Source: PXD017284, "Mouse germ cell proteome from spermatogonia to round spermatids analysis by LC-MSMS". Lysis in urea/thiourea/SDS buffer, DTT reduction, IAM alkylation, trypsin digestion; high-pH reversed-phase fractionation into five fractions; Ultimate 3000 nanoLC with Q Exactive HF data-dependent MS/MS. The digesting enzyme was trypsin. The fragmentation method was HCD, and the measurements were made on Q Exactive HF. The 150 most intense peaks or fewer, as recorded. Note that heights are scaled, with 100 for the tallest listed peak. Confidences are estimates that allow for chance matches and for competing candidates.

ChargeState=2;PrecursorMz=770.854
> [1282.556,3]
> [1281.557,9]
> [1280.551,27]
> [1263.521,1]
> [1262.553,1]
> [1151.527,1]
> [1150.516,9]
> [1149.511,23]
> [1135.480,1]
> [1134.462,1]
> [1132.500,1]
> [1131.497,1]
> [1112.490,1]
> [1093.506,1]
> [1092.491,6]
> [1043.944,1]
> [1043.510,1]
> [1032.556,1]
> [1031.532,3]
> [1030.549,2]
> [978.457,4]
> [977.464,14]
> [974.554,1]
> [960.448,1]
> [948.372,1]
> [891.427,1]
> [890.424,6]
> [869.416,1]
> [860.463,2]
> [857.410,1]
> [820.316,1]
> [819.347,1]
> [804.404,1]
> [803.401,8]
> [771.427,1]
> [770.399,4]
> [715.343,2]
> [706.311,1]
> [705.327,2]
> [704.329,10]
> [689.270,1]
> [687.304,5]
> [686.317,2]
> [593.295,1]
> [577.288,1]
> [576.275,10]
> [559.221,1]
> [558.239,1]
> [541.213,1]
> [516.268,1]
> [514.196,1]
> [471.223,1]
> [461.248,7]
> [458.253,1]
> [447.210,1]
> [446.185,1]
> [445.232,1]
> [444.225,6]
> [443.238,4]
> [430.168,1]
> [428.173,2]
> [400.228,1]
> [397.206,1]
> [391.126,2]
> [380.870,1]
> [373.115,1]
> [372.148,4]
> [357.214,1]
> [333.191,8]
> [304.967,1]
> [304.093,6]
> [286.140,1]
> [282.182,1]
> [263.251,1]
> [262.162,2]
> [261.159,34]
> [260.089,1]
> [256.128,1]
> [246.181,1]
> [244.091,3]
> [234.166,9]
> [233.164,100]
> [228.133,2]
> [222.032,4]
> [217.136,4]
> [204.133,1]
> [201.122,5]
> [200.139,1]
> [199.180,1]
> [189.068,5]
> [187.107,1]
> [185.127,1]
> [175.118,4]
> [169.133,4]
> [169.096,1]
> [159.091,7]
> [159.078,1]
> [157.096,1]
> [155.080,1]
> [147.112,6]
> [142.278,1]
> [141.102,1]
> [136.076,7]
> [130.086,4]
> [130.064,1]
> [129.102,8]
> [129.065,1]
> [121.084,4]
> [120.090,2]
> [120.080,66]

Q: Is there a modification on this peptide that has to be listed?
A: Nope.

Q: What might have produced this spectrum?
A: FIMGDSSVQDQWK
Probability correct: 99%
Close rivals: nothing close

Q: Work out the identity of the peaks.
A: 120.080 [F immonium]; 121.084 [F immonium 13C]; 129.102 [y(1)-H2O]; 130.086 [y(1)-NH3]; 147.112 [y(1)]; 159.091 [W immonium]; 169.096 [internal SV-H2O]; 187.107 [internal SV]; 189.068 [internal MG]; 200.139 [internal VQ-CO]; 228.133 [internal VQ]; 233.164 [a(2)]; 234.166 [a(2) 13C]; 244.091 [internal QD]; 260.089 [internal GDS]; 261.159 [b(2)]; 262.162 [b(2) 13C]; 304.093 [internal MGD]; 333.191 [y(2)]; 372.148 [internal QDQ]; 391.126 [internal MGDS]; 430.168 [internal DQW]; 443.238 [y(3)-H2O]; 444.225 [y(3)-NH3]; 445.232 [y(3)-NH3 13C]; 461.248 [y(3)]; 576.275 [y(4)]; 686.317 [y(5)-H2O]; 687.304 [y(5)-NH3]; 704.329 [y(5)]; 705.327 [y(5) 13C]; 803.401 [y(6)]; 804.404 [y(6) 13C]; 890.424 [y(7)]; 891.427 [y(7) 13C]; 977.464 [y(8)]; 1092.491 [y(9)]; 1131.497 [y(10)-H2O]; 1132.500 [y(10)-H2O 13C]; 1149.511 [y(10)]; 1150.516 [y(10) 13C]; 1151.527 [y(10) 13C2]; 1263.521 [y(11)-NH3]; 1280.551 [y(11)]; 1281.557 [y(11) 13C]; 1282.556 [y(11) 13C2]

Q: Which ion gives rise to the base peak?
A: That peak, m/z 233.164, is a(2): the first 2 residues (FI), charge 1+, minus CO.

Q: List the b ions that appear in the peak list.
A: b2.

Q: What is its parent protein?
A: Tyrosine-protein phosphatase non-receptor type 1 (Ptpn1, P35821), residues 280 to 292.

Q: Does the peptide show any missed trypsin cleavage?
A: No site was missed.